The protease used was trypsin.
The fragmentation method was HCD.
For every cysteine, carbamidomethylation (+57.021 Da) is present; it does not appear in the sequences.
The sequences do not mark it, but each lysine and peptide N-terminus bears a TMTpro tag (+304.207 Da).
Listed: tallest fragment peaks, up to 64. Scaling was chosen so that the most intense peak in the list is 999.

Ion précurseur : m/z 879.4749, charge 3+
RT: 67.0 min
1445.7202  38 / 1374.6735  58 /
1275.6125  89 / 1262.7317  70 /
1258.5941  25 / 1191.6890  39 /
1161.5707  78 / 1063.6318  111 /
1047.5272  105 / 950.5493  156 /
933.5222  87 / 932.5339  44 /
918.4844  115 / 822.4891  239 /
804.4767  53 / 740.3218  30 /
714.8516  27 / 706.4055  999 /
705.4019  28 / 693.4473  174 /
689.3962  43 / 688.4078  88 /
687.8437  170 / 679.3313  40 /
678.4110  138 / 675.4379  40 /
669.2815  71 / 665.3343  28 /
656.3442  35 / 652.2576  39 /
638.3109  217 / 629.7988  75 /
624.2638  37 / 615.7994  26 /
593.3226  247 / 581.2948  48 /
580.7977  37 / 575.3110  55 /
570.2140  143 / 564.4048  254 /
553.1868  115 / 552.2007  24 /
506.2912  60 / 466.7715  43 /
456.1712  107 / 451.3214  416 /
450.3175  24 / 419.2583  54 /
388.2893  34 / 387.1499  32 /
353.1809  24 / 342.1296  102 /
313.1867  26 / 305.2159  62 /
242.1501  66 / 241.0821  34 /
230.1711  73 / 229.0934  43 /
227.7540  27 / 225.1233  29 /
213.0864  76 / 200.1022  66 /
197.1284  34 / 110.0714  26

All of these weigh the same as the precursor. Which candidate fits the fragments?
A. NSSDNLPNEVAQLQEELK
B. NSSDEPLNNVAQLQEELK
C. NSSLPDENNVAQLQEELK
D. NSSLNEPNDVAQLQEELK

(C)
Matches (b and y ions) = 14 for A, 16 for B, 18 for C and 15 for D.

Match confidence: near certain, 99%
Assignments:
200.1022	internal-AQ
213.0864	internal-PD
229.0934	internal-NN
242.1501	internal-QL
305.2159	intact tag
313.1867	internal-AQL
342.1296	internal-PDE
387.1499	internal-QEE
419.2583	b1
451.3214	y1
456.1712	internal-PDEN
466.7715	y5-H2O++
506.2912	b2
564.4048	y2
570.2140	internal-PDENN
575.3110	b3-H2O
593.3226	b3
669.2815	internal-PDENNV
675.4379	y3-H2O
678.4110	a4
693.4473	y3
706.4055	b4
804.4767	y4-H2O
822.4891	y4
918.4844	b6
932.5339	y5-H2O
933.5222	y5-NH3
950.5493	y5
1047.5272	b7
1063.6318	y6
1161.5707	b8
1191.6890	y7
1258.5941	b9-NH3
1262.7317	y8
1275.6125	b9
1374.6735	b10
1445.7202	b11